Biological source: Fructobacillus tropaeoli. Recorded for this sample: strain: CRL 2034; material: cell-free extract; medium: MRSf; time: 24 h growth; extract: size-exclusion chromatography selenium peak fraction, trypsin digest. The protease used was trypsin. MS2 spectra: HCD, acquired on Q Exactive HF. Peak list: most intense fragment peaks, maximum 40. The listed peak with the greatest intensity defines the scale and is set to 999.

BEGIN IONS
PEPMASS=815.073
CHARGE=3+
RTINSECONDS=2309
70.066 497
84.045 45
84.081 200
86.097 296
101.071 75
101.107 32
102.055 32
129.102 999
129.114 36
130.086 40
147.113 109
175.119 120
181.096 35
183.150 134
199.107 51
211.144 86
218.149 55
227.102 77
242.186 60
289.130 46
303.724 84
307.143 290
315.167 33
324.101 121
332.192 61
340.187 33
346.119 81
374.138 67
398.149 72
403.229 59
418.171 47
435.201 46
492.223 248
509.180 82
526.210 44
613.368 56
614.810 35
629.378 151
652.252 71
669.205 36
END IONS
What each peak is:
* 147.113 = y1
* 218.149 = y2
* 332.192 = y3
* 403.229 = y4
* 613.368 = y6
* 614.810 = y13++
* 211.144 = b2
* 340.187 = b3
* 129.102 = y1-H2O
* 130.086 = y1-NH3
* 315.167 = y3-NH3
* 183.150 = a2
* 374.138 = internal PEM(+15.99)
* 70.066 = imm. P
* 84.045 = imm. E-H2O
* 84.081 = imm. K-NH3
* 86.097 = imm. L/I
* 101.071 = imm. Q
* 101.107 = imm. K
* 102.055 = imm. E
Potential peptides:
#1 LPEM(+15.99)TEEQLKPSGTGESPLANAK - strong, 90%
Molecular formula: C103H171N27O39S
Monoisotopic mass: 2442.1948 Da
Share of listed intensity explained: 62%
Cleavages seen: 8 of 22
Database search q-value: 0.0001
Species: Fructobacillus tropaeoli
Order not shown by the fragments: L1-P2, M4-K10, P11-S17, P18-L19